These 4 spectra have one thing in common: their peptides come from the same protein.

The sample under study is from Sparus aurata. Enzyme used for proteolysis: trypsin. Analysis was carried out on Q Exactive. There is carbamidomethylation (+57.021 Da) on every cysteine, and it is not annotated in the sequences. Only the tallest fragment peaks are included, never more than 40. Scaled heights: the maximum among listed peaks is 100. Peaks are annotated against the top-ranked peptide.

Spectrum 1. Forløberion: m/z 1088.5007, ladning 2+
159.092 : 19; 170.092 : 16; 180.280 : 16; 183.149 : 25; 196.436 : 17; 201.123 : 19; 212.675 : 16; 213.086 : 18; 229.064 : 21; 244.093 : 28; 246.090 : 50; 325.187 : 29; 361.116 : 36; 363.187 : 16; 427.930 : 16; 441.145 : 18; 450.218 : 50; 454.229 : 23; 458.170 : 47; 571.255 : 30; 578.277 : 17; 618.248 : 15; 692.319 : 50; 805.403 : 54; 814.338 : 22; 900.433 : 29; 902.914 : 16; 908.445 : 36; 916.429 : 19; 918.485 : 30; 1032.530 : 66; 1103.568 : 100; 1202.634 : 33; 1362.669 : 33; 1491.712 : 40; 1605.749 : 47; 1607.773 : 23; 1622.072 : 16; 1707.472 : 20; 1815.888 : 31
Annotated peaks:
y3 +TDK 363.187
y4 +S 450.218
y5 +Q 578.277
y6 +N 692.319
y7 +L 805.403
y8 +L 918.485
y9 +N 1032.530
y10 +A 1103.568
y11 +V 1202.634
y12 +C 1362.669
y13 +E 1491.712
y14 +N 1605.749
y16 +PL 1815.888
y16^2+ 908.445
b2 +NM 246.090
b3 +D 361.116
b4 +P 458.170
b5 +L 571.255
b7 +NE 814.338
b2-NH3 229.064
b4-NH3 441.145
int(DP) 213.086
int(NE) 244.093
int(PLN) 325.187
int(PLNE) 454.229
Top hit: NMDPLNECVANLLNQSTDK [99%]

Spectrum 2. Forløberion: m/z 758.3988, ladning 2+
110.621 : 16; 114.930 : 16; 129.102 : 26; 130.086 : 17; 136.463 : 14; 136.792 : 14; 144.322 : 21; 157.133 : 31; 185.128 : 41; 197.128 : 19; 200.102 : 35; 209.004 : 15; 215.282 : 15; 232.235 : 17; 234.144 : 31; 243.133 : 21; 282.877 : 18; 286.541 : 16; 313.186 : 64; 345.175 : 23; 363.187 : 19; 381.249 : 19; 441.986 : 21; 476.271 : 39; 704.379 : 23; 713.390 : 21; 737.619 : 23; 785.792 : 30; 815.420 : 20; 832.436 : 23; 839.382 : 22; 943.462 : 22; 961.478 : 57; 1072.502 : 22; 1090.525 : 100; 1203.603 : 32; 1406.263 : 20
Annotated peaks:
y2 +SK 234.144
y3 +E 363.187
y4 +I 476.271
y6 +LD 704.379
y7 +Q 832.436
y8 +E 961.478
y9 +E 1090.525
y10 +L 1203.603
b2 +IA 185.128
b3 +Q 313.186
y1-H2O 129.102
y1-NH3 130.086
y3-H2O 345.175
y7-NH3 815.420
y8-H2O 943.462
a2 157.133
int(AQ) 200.102
int(LE) 243.133
Top hit: IAQLEEQLDIESK [99%]

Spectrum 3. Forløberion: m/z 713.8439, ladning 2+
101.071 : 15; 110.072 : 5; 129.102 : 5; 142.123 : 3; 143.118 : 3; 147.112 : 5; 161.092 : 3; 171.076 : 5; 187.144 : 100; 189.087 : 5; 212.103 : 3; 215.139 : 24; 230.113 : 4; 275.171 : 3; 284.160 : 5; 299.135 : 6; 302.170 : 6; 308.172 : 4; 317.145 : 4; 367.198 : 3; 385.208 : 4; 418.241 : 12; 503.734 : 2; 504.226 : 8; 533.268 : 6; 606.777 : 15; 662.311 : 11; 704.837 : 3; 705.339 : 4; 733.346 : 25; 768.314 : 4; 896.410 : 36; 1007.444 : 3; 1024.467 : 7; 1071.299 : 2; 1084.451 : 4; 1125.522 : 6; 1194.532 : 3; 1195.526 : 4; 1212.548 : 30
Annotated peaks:
y1 +K 147.112
y3 +RD 418.241
y4 +D 533.268
y5 +E 662.311
y6 +A 733.346
y7 +Y 896.410
y8 +Q 1024.467
y9 +T 1125.522
y10 +S 1212.548
y10^2+ 606.777
b2 +TI 215.139
b3 +S 302.170
y1-H2O 129.102
y8-NH3 1007.444
y8-H2O^2+ 503.734
y8-NH3^2+ 504.226
y10-H2O 1194.532
y10-NH3 1195.526
b3-H2O 284.160
b4-H2O 385.208
a2 187.144
precursor-H2O^2+ 704.837
int(ST-CO) 161.092
int(ST-H2O) 171.076
int(ST) 189.087
int(TQ-H2O) 212.103
int(TQ) 230.113
int(STQ-H2O) 299.135
int(STQ) 317.145
immonium Q 101.071
precursor-H2O^2+ isotope 705.339
Top hit: TISTQYAEDRDK [99%]

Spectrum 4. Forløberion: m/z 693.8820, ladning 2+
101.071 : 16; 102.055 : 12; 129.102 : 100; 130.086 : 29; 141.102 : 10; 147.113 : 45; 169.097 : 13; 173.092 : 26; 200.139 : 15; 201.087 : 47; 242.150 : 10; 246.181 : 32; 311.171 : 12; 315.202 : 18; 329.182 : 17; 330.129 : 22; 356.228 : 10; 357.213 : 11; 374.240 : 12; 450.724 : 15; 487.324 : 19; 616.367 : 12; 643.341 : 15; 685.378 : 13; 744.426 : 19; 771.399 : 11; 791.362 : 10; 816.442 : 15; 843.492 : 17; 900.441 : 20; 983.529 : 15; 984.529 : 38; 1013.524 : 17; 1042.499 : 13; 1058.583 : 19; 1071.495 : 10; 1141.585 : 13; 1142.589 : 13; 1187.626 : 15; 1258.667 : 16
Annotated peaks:
y1 +K 147.113
y2 +V 246.181
y3 +Q 374.240
y4 +L 487.324
y5 +E 616.367
y6 +Q 744.426
y7 +V 843.492
y9 +SQ 1058.583
y10 +E 1187.626
y11 +A 1258.667
b2 +KA 200.139
b3 +E 329.182
b6 +SQV 643.341
b7 +Q 771.399
b8 +E 900.441
b8^2+ 450.724
b9 +L 1013.524
b10 +Q 1141.585
y1-H2O 129.102
y1-NH3 130.086
y3-H2O 356.228
y3-NH3 357.213
b3-H2O 311.171
int(AE-CO) 173.092
int(AE) 201.087
int(LQ) 242.150
immonium Q 101.071
immonium E 102.055
b10 isotope 1142.589
Top hit: KAESQVQELQVK [99%]

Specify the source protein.
Myosin-9 (MYH9, A0A671YDP7).